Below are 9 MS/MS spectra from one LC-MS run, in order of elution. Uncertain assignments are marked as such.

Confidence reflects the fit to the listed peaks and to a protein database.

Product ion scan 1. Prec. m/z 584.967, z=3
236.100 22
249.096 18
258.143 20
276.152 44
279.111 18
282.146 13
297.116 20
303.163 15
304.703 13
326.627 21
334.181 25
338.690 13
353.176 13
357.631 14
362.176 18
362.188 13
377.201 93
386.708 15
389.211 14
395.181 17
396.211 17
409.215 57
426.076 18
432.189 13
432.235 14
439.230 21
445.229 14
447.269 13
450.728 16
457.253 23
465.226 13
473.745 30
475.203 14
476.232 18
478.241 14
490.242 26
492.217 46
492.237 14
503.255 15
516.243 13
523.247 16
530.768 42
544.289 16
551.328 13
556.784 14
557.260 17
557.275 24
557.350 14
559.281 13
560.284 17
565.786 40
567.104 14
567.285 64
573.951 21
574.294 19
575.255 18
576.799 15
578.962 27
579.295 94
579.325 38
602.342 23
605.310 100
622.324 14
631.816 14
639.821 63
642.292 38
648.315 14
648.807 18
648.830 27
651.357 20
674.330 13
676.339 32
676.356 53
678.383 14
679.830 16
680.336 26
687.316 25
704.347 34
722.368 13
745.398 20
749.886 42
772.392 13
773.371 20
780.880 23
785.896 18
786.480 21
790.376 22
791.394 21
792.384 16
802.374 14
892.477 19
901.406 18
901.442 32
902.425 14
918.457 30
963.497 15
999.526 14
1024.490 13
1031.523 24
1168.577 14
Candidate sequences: {"[+57.0215]-QASIQHIQNAIDTEK": 0.75}
Peak labels:
258.14	y2-H2O
276.15	y2
303.16	y5^2+
353.18	b6-NH3^2+
377.20	y3
409.22	b7-H2O^2+
439.23	b4-H2O
450.73	y8-H2O^2+
473.75	b8-NH3^2+
475.20	y4-NH3
492.24	y4
530.77	b9-NH3^2+
565.79	b10-H2O^2+
567.29	b5-H2O
578.96	precursor-H2O^3+
579.30	precursor-NH3^3+
605.31	y5
622.32	b11-H2O^2+
639.82	y11-H2O^2+
648.83	y11^2+
676.36	y6
680.34	b12-NH3^2+
704.35	b6-H2O
722.37	b6
772.39	y7-H2O
773.37	y7-NH3
901.44	y8-NH3
918.46	y8
963.50	b8
1031.52	y9
1168.58	y10

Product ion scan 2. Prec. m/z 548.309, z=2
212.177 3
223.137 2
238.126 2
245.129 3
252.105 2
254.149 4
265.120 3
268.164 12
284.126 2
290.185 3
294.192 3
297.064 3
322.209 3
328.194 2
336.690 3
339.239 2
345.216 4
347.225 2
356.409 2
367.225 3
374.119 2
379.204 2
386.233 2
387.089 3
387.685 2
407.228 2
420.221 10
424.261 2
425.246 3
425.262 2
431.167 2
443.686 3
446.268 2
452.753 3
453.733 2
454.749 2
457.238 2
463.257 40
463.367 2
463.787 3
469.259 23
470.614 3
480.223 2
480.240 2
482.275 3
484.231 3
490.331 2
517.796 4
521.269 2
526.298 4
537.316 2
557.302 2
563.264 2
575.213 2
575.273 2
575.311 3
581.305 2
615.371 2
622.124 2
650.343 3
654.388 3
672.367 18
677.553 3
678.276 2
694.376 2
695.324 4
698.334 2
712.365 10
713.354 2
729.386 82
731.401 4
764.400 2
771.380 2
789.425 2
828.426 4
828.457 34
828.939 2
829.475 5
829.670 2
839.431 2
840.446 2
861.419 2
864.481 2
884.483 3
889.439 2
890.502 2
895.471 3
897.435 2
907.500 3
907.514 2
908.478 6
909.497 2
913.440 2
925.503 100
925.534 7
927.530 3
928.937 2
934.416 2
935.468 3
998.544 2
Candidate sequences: {"[+57.0215]-IPVGPETLGR": 0.85}
Molecular formula: C48H82N14O15
Explained intensity: 60%
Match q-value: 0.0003
Peak labels:
254.15	PVG internal
268.16	b2
328.19	y3-NH3
336.69	y6^2+
339.24	a3
424.26	b4
446.27	y4
454.75	y9-NH3^2+
463.26	y9^2+
480.24	PVGPE internal
557.30	y5-H2O
575.31	y5
650.34	b6
672.37	y6
712.37	y7-NH3
729.39	y7
828.46	y8
864.48	b8
907.50	y9-H2O
908.48	y9-NH3
925.50	y9

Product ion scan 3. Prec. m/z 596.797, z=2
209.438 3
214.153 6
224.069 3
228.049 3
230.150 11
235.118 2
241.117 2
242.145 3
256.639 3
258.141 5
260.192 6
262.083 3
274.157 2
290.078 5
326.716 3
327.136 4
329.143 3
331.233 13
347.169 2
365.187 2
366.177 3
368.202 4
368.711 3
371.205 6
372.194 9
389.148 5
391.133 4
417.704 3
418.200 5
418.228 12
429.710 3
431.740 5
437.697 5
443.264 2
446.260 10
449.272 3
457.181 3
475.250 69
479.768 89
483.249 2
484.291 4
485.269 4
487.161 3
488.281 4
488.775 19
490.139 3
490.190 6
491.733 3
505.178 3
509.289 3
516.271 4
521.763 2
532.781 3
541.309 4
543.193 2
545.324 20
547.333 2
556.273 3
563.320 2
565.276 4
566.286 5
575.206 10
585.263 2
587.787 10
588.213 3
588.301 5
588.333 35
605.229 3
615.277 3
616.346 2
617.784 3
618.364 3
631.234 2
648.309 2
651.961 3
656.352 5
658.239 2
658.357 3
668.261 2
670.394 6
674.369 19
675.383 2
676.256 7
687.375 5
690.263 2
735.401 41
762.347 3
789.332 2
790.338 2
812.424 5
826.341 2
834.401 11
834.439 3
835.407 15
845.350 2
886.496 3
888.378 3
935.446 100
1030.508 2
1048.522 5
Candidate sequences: {"[+57.0215]-VTNM[+15.9949]EVALDK": 0.40}
Peak labels:
230.15	a2
258.14	b2
372.19	b3
446.26	y4
545.32	y5
587.79	precursor-H2O^2+
631.23	b5-NH3
656.35	y6-H2O
674.37	y6
935.45	y8

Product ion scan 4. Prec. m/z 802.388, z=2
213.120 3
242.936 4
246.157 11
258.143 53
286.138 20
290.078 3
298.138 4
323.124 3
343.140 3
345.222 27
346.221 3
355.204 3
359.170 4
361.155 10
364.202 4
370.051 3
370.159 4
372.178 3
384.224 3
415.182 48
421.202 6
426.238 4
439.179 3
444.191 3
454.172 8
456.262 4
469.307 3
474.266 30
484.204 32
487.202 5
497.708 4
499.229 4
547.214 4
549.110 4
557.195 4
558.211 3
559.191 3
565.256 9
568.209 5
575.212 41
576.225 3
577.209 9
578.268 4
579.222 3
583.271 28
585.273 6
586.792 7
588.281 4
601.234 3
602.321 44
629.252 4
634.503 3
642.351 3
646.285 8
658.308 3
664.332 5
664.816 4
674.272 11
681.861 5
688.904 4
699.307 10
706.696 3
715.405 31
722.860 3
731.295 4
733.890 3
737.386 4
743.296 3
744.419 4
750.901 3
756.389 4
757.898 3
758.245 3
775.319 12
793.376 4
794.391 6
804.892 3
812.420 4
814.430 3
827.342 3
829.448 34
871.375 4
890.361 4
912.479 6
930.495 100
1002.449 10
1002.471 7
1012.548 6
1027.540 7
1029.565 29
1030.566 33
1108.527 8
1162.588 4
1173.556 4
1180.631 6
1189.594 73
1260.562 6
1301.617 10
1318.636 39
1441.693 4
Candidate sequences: {"[+57.0215]-DLEC[+57.0215]VTNLQEVAR": 0.75}
Peak labels:
246.16	y2
258.14	a2
286.14	b2
290.08	EC[+57.0215] internal
345.22	y3
415.18	b3
474.27	y4
547.21	a4
557.20	b4-H2O
575.21	b4
586.79	y10-NH3^2+
602.32	y5
646.29	a5
674.27	b5
715.41	y6
775.32	b6
793.38	precursor-H2O^2+
812.42	y7-NH3
829.45	y7
912.48	y8-H2O
930.50	y8
1002.45	b8
1012.55	y9-NH3
1029.57	y9
1030.57	y9 iso1
1189.59	y10
1301.62	y11-NH3
1318.64	y11

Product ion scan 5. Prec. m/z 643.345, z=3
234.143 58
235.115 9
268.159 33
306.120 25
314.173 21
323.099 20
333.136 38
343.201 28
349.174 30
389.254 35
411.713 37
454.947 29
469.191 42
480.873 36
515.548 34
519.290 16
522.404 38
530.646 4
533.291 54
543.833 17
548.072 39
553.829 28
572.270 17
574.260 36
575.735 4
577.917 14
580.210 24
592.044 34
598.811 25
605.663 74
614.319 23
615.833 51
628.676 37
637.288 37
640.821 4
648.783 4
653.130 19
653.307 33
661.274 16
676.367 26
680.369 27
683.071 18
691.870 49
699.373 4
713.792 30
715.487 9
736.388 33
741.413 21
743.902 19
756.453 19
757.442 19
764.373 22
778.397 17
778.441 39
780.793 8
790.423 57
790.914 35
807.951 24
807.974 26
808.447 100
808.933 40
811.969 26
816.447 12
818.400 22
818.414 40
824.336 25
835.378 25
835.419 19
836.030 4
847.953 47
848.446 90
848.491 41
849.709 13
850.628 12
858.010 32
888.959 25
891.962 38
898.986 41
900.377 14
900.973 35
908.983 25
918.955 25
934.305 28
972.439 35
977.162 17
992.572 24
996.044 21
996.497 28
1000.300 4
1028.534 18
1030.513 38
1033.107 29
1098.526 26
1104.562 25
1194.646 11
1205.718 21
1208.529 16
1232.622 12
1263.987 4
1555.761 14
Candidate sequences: unassigned

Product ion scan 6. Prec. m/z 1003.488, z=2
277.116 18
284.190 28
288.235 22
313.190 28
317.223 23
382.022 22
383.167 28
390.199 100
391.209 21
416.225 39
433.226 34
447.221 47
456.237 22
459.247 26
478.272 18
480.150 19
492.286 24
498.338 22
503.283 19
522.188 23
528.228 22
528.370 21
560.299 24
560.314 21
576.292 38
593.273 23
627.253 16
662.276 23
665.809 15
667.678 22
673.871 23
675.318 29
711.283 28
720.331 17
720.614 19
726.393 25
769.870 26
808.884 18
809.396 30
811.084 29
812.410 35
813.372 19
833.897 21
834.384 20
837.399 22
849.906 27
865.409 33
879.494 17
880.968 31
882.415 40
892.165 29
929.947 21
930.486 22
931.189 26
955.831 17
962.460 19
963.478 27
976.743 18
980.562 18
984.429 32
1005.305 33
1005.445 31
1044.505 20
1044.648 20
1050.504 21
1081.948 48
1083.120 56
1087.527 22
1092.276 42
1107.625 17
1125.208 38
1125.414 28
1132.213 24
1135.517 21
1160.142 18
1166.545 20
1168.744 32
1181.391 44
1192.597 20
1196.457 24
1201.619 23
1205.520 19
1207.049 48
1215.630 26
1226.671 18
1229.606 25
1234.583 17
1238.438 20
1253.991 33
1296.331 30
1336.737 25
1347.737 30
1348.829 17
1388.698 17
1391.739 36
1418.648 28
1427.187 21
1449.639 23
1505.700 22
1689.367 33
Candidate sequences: unidentified

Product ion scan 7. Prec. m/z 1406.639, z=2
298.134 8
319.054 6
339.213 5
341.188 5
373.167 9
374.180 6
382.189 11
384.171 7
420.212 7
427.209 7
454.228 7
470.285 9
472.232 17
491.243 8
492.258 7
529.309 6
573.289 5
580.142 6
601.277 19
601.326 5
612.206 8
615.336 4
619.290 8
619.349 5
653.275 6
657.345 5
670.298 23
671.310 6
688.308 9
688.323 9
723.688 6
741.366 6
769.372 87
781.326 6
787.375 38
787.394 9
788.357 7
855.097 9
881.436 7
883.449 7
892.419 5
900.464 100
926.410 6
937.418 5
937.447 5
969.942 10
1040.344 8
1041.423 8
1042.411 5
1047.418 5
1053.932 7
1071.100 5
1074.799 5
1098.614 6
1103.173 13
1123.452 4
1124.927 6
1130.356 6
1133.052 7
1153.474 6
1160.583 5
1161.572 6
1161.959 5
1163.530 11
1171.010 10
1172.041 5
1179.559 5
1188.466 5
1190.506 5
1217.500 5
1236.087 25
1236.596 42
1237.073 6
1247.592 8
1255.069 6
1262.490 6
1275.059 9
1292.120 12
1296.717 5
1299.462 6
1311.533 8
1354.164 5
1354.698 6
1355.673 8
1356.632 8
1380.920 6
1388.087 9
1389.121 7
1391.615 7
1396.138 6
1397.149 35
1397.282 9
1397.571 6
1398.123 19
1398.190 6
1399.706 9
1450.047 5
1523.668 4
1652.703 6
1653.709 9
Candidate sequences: {"[+57.0215]-LDSVESVLPYEYTAFDFC[+57.0215]QASEGK": 0.75}
Peak labels:
373.17	b3
420.21	y4
454.23	b4-H2O
472.23	b4
491.24	y5
601.28	b5
619.29	y6
670.30	b6-H2O
688.31	b6
769.37	b7-H2O
787.38	b7
900.46	b8
926.41	y8
1041.42	y9
1160.58	b10
1171.01	y20^2+
1255.07	y22-H2O^2+
1398.12	precursor-NH3^2+
1523.67	y13
1652.70	y14
1653.71	y14 iso1

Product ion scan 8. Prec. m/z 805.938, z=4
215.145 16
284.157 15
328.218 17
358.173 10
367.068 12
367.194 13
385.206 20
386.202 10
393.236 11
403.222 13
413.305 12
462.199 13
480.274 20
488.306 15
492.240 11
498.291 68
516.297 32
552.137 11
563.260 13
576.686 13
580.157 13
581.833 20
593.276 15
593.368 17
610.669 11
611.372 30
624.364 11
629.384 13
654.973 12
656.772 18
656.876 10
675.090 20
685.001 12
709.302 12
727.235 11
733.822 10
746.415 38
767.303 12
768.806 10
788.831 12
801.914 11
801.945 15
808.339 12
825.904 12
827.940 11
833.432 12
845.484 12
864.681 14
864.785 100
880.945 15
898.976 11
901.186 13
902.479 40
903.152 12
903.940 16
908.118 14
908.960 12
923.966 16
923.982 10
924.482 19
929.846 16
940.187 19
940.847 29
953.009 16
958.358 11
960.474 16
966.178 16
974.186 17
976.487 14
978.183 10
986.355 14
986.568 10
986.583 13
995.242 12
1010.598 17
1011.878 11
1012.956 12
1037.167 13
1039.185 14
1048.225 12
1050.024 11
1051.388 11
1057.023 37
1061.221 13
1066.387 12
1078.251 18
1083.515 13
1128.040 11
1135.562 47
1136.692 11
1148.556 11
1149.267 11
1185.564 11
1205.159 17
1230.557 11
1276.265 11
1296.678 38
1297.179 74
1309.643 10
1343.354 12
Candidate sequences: {"STLTLIPLLGVHEVVFAFVTDEH[+57.0215]AQGTLR": 0.30, "STLTLIPLLGVHEVVFAFVTDE[+57.0215]HAQGTLR": 0.05}
Too few site-determining ions to place the modification firmly.
Peak labels for the first candidate:
284.16	b3-H2O
358.17	AQGT internal
385.21	b4-H2O
403.22	b4
488.31	a5
498.29	b5-H2O
516.30	b5
611.37	b6-H2O
629.38	b6
864.79	y23^3+
902.48	y24^3+
923.98	y16^2+
924.48	y16^2+ iso1
940.19	y25^3+
1057.02	y18^2+
1083.52	y9
1296.68	y23^2+
1297.18	y23^2+ iso1

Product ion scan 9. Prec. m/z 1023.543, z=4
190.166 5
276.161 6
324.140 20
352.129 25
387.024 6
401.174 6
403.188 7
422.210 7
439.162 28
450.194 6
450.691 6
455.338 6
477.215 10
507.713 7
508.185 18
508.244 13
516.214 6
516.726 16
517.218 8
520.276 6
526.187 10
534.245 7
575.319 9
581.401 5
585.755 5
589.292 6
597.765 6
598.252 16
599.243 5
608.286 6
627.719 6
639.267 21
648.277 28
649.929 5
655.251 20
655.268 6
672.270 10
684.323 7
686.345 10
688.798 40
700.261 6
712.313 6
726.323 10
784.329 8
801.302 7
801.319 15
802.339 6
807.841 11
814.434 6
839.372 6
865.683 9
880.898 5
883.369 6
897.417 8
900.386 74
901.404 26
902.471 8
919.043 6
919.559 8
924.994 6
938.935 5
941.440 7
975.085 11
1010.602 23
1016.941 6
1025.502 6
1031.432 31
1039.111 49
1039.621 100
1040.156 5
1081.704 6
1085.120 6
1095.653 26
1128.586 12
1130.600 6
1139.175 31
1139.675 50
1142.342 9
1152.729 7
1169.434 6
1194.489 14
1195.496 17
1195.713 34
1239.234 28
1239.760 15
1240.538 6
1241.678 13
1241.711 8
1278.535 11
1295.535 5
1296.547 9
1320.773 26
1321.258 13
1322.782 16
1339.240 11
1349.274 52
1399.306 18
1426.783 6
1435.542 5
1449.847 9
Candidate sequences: {"[+57.0215]-MYSSFQVMYTVGYSLSLGALLLALAILGGLSKLHC[+57.0215]TR": 0.60, "M[+57.0215]YSSFQVMYTVGYSLSLGALLLALAILGGLSKLHC[+57.0215]TR": 0.10}
Too few site-determining ions to place the modification firmly.
Peak labels for the first candidate:
276.16	y2
324.14	a2
352.13	b2
439.16	b3
450.19	SSFQ internal
508.19	b4-H2O
526.19	b4
655.25	b5-H2O
686.35	y5
801.32	b6
814.43	y6
883.37	b7-NH3
900.39	b7
975.09	y18^2+
1010.60	y19^2+
1031.43	b8
1039.11	y20^2+
1039.62	y20^2+ iso1
1095.65	y21^2+
1128.59	y10
1139.18	y22^2+
1139.68	y22^2+ iso1
1194.49	b9
1195.50	b9 iso1
1195.71	y23^2+
1239.23	y24^2+
1241.68	y11
1295.54	b10
1320.77	y25^2+
1349.27	y26^2+

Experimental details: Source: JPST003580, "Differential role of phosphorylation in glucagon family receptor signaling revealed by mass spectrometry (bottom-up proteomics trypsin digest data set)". The sample is from Homo sapiens. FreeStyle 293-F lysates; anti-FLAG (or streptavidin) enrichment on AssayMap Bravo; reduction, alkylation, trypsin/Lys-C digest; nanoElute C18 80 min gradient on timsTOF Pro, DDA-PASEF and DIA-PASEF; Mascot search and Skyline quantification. The sample was digested using trypsin.